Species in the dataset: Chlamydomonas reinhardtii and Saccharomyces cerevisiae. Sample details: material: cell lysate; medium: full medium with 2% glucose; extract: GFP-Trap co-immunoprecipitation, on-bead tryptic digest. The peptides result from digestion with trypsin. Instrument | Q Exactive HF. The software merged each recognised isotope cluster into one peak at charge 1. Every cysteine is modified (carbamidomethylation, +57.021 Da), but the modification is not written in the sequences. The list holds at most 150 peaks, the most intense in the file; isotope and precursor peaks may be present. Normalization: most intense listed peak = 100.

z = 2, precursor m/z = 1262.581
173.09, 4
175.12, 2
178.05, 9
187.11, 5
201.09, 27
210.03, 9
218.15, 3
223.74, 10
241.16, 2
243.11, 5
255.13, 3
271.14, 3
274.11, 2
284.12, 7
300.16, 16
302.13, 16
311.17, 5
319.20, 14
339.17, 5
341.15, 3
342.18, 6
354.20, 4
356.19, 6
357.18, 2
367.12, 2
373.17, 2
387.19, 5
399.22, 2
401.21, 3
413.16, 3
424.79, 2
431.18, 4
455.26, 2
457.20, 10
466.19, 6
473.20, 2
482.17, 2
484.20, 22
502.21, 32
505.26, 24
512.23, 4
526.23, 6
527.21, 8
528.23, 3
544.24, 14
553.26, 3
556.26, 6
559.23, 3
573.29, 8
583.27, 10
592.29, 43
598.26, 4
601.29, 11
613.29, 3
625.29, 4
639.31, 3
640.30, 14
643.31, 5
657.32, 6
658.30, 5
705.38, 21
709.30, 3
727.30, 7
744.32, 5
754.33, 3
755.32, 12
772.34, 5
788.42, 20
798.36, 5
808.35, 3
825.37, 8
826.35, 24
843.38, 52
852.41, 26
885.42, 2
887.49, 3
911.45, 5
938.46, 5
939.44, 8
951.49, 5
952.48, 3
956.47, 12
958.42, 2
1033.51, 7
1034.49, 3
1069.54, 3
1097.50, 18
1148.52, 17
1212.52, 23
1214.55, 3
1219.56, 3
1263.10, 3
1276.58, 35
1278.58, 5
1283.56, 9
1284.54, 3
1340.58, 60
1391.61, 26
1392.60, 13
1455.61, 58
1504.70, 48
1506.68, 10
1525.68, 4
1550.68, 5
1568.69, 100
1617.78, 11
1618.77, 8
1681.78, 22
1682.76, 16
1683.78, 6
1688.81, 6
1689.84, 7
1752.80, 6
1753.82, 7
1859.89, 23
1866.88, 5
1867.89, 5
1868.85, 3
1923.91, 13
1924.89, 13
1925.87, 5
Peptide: AEVSDVGNALVDGADCVM[+15.9949]LSGETAK
Match probability: 75%
Neutral mass: 2523.147 Da
Fragment matches: 218.15 [y2], 319.20 [y3], 505.26 [y5], 592.29 [y6], 705.38 [y7], 852.41 [y8], 951.49 [y9], 1568.69 [y15], 1681.78 [y16], 1752.80 [y17], 1866.88 [y18], 201.09 [b2], 300.16 [b3], 387.19 [b4], 502.21 [b5], 601.29 [b6], 658.30 [b7], 772.34 [b8], 843.38 [b9], 956.47 [b10], 788.42 [y8-CH4SO], 887.49 [y9-CH4SO], 1504.70 [y15-CH4SO], 1550.68 [y15-H2O], 1617.78 [y16-CH4SO], 1688.81 [y17-CH4SO], 1859.89 [y19-CH4SO], 484.20 [b5-H2O], 583.27 [b6-H2O], 640.30 [b7-H2O], 754.33 [b8-H2O], 755.32 [b8-NH3], 825.37 [b9-H2O], 826.35 [b9-NH3], 938.46 [b10-H2O], 939.44 [b10-NH3], 173.09 [a2], 573.29 [a6], 187.11 [internal VS], 243.11 [internal GNA], 271.14 [internal VGN], 284.12 [internal VSD-H2O], 302.13 [internal VSD], 342.18 [internal VGNA], 356.19 [internal GNAL], 399.22 [internal ALVD], 431.18 [internal EVSD], 1618.77 [y16-CH4SO M+1], 1867.89 [y18 M+1]